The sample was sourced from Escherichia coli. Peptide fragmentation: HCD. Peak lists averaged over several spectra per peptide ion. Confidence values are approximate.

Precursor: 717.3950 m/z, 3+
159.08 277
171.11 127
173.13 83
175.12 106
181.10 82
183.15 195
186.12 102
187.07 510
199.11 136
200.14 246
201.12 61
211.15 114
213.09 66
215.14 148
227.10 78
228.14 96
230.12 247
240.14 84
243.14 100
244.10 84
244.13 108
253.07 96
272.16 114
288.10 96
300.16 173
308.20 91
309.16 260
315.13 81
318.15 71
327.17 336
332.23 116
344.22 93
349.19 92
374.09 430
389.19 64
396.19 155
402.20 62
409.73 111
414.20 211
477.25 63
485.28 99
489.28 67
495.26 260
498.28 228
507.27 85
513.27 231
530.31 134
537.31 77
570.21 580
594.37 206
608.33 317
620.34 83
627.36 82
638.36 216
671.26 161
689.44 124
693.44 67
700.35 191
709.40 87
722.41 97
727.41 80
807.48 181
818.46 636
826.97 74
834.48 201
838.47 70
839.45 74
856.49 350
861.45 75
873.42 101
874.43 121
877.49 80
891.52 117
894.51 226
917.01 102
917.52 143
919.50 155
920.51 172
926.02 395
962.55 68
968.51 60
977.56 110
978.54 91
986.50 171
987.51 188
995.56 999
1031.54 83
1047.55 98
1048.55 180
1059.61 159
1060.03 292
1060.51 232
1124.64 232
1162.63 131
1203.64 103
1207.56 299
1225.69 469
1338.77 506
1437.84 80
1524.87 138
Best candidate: DAIPTQSVLTI(ox)TSNVVYGKK 0.99
Modified residues: oxidation on I11
Calculated mass: 2149.1630 Da
Share of listed intensity explained: 44%
Bond coverage: 15 of 19
Protein: Formate acetyltransferase 1 (pflB, P09373)
Position in protein: 597-616
Annotation: a2 at 159.08, b2 at 187.07, a3 at 272.16, b3 at 300.16, int. PTQ-H2O at 309.16, int. PTQ at 327.17, y3 at 332.23, int. LTI(ox) at 344.22, int. YGK at 349.19, int. TSNV at 402.20, int. PTQS at 414.20, y9-H2O 2+ at 489.28, y9 2+ at 498.28, int. PTQSV at 513.27, y5 at 594.37, y6 at 693.44, y7 at 807.48, y15-NH3 2+ at 818.46, y15 2+ at 826.97, y16 2+ at 877.49, y8 at 894.51, y17-H2O 2+ at 917.01, y17-H2O 2+ 13C at 917.52, y17 2+ at 926.02, y9-H2O at 977.56, y9-H2O 13C at 978.54, y9 at 995.56, y10 at 1124.64, y11 at 1225.69, y12 at 1338.77, y13 at 1437.84, y14 at 1524.87